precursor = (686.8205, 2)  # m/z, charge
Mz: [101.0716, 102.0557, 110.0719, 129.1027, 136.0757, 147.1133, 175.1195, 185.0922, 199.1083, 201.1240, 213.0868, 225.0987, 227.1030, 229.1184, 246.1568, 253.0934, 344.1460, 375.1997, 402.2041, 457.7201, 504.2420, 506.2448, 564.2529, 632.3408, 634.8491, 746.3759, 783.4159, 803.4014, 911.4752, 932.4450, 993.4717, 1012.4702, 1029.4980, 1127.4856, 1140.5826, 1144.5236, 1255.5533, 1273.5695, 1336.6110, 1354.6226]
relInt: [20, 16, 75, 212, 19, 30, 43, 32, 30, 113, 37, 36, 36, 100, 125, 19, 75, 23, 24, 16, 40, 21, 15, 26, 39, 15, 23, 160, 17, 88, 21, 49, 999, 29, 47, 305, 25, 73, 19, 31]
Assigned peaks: 175.12: y1 +R, 246.16: y2 +A, 375.20: y3 +E, 504.24: y4 +E, 632.34: y5 +K, 746.38: y6 +N, 803.40: y7 +G, 402.20: y7++, 932.45: y8 +E, 1029.50: y9 +P, 1144.52: y10 +D, 1273.57: y11 +E, 229.12: b2 +VE, 344.15: b3 +D, 1127.49: b10, 564.25: b10++, 457.72: y8-H2O++, 1012.47: y9-NH3, 506.24: y9-H2O++, 1255.55: y11-H2O, 201.12: a2, 185.09: internal DP-CO, 199.11: internal PE-CO, 213.09: internal DP, 227.10: internal PE, 102.06: E immonium
Possible peptides:
- VEDPEGNKEEAR, very high
Formula: C55H89N17O24 | Monoisotopic mass: 1371.6266 Da | Cleavages seen: 11 of 11 | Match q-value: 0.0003 | Source protein: Filamin-B (Flnb, Q80X90) | Protein positions: 293-304 | Organism: Mus musculus | Peptide ends: one end was not made by the enzyme

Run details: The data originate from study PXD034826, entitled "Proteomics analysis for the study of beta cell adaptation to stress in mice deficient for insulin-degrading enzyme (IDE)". The sample derives from Mus musculus. Proteolysis was carried out with trypsin. Mass spectrometer used: timsTOF. The software merged each recognised isotope cluster into one peak at charge 1.